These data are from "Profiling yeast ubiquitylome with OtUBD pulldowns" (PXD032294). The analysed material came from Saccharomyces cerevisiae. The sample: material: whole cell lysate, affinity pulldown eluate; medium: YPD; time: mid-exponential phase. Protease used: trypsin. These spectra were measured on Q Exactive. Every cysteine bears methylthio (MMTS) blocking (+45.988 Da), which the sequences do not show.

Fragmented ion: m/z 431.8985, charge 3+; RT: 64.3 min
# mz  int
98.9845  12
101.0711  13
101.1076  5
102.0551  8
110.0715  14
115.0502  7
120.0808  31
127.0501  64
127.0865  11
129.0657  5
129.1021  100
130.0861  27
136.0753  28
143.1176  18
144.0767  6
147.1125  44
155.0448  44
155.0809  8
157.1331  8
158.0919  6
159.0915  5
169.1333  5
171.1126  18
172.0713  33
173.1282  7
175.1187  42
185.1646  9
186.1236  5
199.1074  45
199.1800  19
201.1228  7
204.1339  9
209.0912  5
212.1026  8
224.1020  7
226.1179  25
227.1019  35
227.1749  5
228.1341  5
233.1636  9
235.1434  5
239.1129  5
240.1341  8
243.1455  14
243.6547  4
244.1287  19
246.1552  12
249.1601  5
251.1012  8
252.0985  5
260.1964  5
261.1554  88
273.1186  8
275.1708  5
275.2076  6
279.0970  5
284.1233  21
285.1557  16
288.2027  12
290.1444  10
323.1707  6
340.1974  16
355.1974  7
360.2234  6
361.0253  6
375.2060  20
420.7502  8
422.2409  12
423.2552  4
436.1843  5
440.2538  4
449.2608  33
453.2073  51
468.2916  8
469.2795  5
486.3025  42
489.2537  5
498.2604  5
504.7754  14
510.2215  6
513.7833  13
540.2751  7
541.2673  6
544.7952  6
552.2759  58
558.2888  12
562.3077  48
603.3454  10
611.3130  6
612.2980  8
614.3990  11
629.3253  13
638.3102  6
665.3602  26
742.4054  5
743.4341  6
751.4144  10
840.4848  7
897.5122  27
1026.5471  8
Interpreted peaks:
175.1187	y(1) +R
290.1444	y(2) +D
453.2073	y(3) +Y
552.2759	y(4) +V
665.3602	y(5) +I
244.1287	b(2) +DK
558.2888	b(5) +LNS
629.3253	b(6) +A
742.4054	b(7) +I
158.0919	y(1)-NH3
273.1186	y(2)-NH3
436.1843	y(3)-NH3
226.1179	b(2)-H2O
227.1019	b(2)-NH3
540.2751	b(5)-H2O
541.2673	b(5)-NH3
611.3130	b(6)-H2O
612.2980	b(6)-NH3
101.1076	imm K
136.0753	imm Y
Peptide call: DKLNSAIVYDR (confidence 98%)
Modifications: none; Molecular formula: C56H92N16O19; Precursor error: +0.9 ppm; Matched intensity: 24%; Cleavages seen: 7 of 10; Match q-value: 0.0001; Protein's organism: Saccharomyces cerevisiae; Observed mass: 1292.674 Da; Order not shown by the fragments: D1-K2, L3-S5